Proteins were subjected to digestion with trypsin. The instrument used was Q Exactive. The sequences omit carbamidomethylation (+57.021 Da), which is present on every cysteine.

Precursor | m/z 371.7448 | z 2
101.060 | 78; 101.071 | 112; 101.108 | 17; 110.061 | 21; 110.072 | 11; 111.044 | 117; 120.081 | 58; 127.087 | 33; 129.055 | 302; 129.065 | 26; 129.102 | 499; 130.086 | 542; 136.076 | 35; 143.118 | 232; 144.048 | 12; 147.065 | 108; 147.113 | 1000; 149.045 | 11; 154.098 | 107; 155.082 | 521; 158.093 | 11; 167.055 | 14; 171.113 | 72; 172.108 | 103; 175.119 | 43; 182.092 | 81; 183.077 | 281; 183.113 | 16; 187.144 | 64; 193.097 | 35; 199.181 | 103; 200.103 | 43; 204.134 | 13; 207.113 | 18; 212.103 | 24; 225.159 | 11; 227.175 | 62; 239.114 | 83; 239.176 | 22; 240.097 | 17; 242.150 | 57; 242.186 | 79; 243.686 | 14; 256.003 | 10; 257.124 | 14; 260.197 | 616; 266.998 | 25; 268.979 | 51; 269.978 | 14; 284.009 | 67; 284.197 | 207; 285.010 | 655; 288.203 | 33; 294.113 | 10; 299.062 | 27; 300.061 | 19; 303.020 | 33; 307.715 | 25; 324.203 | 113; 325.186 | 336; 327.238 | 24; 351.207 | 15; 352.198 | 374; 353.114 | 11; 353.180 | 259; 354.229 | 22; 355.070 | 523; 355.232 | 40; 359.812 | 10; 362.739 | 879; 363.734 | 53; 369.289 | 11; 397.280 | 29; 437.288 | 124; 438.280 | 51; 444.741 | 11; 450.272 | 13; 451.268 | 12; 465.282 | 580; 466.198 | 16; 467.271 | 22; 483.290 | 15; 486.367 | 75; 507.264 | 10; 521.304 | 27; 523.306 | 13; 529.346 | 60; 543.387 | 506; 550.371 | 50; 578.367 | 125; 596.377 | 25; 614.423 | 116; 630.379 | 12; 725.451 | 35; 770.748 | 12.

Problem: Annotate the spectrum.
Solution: 147.113 is y1+; 260.197 is y2+; 486.367 is y4+; 243.686 is y4++; 543.387 is y5+; 614.423 is y6+; 307.715 is y6++; 200.103 is b2+; 257.124 is b3+; 483.290 is b5+; 596.377 is b6+; 129.102 is y1-H2O+; 130.086 is y1-NH3+; 242.186 is y2-H2O+; 182.092 is b2-H2O+; 183.077 is b2-NH3+; 239.114 is b3-H2O+; 240.097 is b3-NH3+; 352.198 is b4-H2O+; 353.180 is b4-NH3+; 465.282 is b5-H2O+; 578.367 is b6-H2O+; 101.071 is a1+; 172.108 is a2+; 362.739 is precursor-H2O++; 129.065 is internal AG; 143.118 is internal GL-CO; 171.113 is internal GL; 199.181 is internal LL-CO; 227.175 is internal LL; 242.150 is internal AGL; 284.197 is internal GLL; 355.232 is internal AGLL; 397.280 is internal GLLL; 101.108 is immonium K

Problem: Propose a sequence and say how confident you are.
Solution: QAGLLLK 98%